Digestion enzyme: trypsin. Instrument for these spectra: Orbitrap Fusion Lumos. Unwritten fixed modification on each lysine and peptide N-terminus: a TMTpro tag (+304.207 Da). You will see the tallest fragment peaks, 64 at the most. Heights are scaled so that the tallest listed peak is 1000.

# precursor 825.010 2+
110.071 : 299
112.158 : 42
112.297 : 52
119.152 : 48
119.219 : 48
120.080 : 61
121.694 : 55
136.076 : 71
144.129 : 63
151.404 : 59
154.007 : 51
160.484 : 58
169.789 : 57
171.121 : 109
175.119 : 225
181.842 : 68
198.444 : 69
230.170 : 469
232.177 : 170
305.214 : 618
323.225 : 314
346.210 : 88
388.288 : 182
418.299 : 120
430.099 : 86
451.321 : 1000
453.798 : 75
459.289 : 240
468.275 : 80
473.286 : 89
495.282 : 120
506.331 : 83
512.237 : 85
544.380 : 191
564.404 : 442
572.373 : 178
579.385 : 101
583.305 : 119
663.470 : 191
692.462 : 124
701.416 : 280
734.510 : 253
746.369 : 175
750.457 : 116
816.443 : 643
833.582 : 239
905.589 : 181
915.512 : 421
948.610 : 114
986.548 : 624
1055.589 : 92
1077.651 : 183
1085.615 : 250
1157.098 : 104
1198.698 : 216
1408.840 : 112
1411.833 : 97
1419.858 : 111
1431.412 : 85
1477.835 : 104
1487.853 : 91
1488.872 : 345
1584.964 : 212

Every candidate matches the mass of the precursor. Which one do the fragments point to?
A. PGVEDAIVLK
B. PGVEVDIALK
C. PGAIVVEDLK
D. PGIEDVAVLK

Selected: D, PGIEDVAVLK. Matched b and y fragment ions: 7 for A, 5 for B, 5 for C and 15 for D.

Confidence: 99%
Labelled peaks:
- y1, 451.321
- y2, 564.404
- y3, 663.470
- y4, 734.510
- y5, 833.582
- y6, 948.610
- y7, 1077.651
- b2, 459.289
- b3, 572.373
- b4, 701.416
- b5, 816.443
- b6, 915.512
- b7, 986.548
- b8, 1085.615
- b9, 1198.698
- a3, 544.380
- cleaved tag, 305.214